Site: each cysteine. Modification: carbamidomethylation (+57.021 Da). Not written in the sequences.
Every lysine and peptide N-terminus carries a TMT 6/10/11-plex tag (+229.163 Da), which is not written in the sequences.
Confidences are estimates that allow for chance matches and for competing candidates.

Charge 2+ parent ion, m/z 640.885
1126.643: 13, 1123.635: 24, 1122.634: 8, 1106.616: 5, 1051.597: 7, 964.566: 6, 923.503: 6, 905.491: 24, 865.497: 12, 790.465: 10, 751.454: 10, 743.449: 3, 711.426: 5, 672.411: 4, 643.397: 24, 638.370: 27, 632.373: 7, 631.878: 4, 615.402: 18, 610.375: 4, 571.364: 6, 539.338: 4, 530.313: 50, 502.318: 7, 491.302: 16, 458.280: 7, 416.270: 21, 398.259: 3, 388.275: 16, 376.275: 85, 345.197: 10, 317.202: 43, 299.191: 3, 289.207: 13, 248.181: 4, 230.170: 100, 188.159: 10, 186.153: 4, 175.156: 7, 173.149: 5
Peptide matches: {"SVNIFDK": "99%"}
Mods: only the fixed ones | Elemental formula: C53[13C]8H99N11[15N]2O16 | Theoretical neutral mass: 1279.7542 Da | Share of listed intensity explained: 78% | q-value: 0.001 | Neutral mass: 1279.755 Da | Residues whose order the peaks leave open: none
Matched peaks:
1126.643: 13 [?], 1123.635: 24 [?], 1122.634: 8 [?], 1106.616: 5 [?], 1051.597: 7 [?], 964.566: 6 [y6], 923.503: 6 [?], 905.491: 24 [b6], 865.497: 12 [y5], 790.465: 10 [b5], 751.454: 10 [y4], 743.449: 3 [?], 711.426: 5 [?], 672.411: 4 [?], 643.397: 24 [b4], 638.370: 27 [y3], 632.373: 7 [prec-17(2+)], 631.878: 4 [prec-18(2+)], 615.402: 18 [a4], 610.375: 4 [?], 571.364: 6 [?], 539.338: 4 [?], 530.313: 50 [b3], 502.318: 7 [a3], 491.302: 16 [y2], 458.280: 7 [?], 416.270: 21 [b2], 398.259: 3 [b2-18], 388.275: 16 [a2], 376.275: 85 [y1], 345.197: 10 [?], 317.202: 43 [b1], 299.191: 3 [?], 289.207: 13 [a1], 248.181: 4 [?], 230.170: 100 [cleaved tag], 188.159: 10 [?], 186.153: 4 [?], 175.156: 7 [?], 173.149: 5 [?]
Probable co-eluting peptide: DLLTAYK (2+), giving b2 458.280, y2 539.338, b3 571.364, y3 610.375, b4 672.411, y4 711.426, b5 743.449

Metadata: Cleaved with trypsin.